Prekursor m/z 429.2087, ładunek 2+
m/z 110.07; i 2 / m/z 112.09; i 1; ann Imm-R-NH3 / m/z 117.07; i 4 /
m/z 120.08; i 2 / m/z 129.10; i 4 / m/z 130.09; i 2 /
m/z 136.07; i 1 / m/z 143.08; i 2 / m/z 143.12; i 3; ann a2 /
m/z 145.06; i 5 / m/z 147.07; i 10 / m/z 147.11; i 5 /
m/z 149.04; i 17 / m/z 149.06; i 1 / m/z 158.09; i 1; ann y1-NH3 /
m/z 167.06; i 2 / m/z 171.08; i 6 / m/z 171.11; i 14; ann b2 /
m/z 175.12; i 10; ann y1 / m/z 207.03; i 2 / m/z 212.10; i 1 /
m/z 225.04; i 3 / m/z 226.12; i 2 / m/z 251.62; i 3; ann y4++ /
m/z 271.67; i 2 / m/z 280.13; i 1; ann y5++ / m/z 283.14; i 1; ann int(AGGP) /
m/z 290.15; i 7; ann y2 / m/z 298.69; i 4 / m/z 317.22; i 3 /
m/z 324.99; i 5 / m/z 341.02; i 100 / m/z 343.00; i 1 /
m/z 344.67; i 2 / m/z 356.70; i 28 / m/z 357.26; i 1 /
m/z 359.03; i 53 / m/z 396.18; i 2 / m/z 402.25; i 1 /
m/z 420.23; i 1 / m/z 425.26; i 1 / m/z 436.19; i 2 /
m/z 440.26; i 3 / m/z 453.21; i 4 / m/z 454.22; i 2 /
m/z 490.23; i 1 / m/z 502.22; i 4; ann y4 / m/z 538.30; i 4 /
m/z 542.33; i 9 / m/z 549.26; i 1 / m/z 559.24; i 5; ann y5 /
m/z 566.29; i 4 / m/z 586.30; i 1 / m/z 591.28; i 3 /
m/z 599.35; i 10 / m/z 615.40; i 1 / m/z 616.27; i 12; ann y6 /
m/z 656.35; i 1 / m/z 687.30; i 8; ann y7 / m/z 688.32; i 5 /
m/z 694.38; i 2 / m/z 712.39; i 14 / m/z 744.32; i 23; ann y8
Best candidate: LGAGGPDDR
Confidence in the match: very high
Alternatives: none found
Mods: none | Molecular formula: C34H56N12O14 | Calculated mass: 856.4039 Da | Mass error: -1.2 ppm | Bonds covered: 7 of 8 | From protein: Plakophilin-3 (PKP3, Q08DQ0) | Location: 185-193

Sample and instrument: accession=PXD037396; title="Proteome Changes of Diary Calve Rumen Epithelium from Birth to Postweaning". Organism of origin: Bos taurus. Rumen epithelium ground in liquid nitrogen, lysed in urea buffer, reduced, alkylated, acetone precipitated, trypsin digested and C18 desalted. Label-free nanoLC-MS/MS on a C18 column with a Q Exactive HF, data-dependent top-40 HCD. Enzyme used for proteolysis: trypsin. The fragmentation method was HCD, and the measurements were made on Q Exactive HF.